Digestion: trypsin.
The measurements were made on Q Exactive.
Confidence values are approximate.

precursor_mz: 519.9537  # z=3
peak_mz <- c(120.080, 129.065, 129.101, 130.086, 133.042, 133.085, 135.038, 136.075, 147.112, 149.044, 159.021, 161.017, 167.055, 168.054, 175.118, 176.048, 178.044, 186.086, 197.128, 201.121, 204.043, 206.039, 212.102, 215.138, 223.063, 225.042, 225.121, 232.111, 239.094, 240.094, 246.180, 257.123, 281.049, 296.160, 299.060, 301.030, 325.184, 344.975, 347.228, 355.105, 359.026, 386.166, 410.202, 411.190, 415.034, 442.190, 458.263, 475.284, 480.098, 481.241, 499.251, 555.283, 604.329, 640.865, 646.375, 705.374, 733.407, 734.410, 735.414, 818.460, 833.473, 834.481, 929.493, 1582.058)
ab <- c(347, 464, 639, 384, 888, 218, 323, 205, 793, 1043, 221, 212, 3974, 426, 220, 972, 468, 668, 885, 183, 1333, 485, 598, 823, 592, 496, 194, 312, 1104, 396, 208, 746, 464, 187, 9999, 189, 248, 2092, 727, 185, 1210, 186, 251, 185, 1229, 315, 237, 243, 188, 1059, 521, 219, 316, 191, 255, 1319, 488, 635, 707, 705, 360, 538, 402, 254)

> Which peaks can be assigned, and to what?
{"y1-H2O+": 129.101, "y1-NH3+": 130.086, "y1+": 147.112, "a2+": 215.138, "b2-H2O+": 225.121, "y2+": 246.180, "b3-H2O+": 296.160, "y3+": 347.228, "b4-H2O+": 410.202, "b4-NH3+": 411.190, "y4-NH3+": 458.263, "y4+": 475.284, "b5-H2O+": 481.241, "b5+": 499.251, "y5+": 604.329, "y6+": 705.374, "y7+": 818.460, "y8-NH3+": 929.493}

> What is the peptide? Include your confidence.
EIANALQITEQTVK - 0.99

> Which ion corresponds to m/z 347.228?
The m/z 347.228 peak is y3+, meaning the last 3 residues (TVK), charge 1+.